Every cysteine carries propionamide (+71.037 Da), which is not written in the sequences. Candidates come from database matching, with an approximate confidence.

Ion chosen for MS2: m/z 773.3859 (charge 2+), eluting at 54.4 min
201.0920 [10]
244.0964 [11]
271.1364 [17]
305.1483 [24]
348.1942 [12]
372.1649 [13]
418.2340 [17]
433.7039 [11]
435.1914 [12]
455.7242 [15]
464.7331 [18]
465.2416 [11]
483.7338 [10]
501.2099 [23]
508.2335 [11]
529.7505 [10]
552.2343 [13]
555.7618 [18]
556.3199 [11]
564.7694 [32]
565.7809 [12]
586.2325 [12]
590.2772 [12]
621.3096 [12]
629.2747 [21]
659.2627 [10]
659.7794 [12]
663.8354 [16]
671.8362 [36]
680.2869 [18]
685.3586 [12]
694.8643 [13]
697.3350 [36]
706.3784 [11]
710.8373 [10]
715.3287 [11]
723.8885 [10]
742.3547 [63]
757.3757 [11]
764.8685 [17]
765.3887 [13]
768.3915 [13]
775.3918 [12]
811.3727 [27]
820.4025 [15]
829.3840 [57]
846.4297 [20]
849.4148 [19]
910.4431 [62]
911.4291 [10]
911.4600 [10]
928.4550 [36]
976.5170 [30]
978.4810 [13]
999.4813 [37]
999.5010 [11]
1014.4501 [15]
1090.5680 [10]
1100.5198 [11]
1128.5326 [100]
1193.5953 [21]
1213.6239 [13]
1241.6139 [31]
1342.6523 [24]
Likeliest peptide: AYHEQLSVAEITNA
Match probability: 99%
Molecular formula: C67H104N18O24; Calculated monoisotopic mass: 1544.7471 Da; Specificity: one end was not made by the enzyme; Order not fixed by the main ion series: A1-H3, N13-A14
Ion assignments: {"y3": 305.15, "b3": 372.16, "y4": 418.23, "b8-H2O++": 455.72, "b8++": 464.73, "b4": 501.21, "b10-H2O++": 555.76, "b10++": 564.77, "b11++": 621.31, "b5": 629.27, "b12++": 671.84, "b6": 742.35, "precursor-NH3++": 764.87, "b7-H2O": 811.37, "b7": 829.38, "b8-H2O": 910.44, "b8-NH3": 911.43, "b8": 928.46, "b9": 999.48, "b10": 1128.53, "a11": 1213.62, "b11": 1241.61, "b12": 1342.65}

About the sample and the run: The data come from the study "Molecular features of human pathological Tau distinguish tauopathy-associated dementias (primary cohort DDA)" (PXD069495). The sample is from Homo sapiens. Recorded for this sample: material: cerebral cortex; clinical group: Alzheimer disease; extract: sarkosyl-insoluble fraction. Digestion enzyme: trypsin. Instrument for these spectra: timsTOF Pro.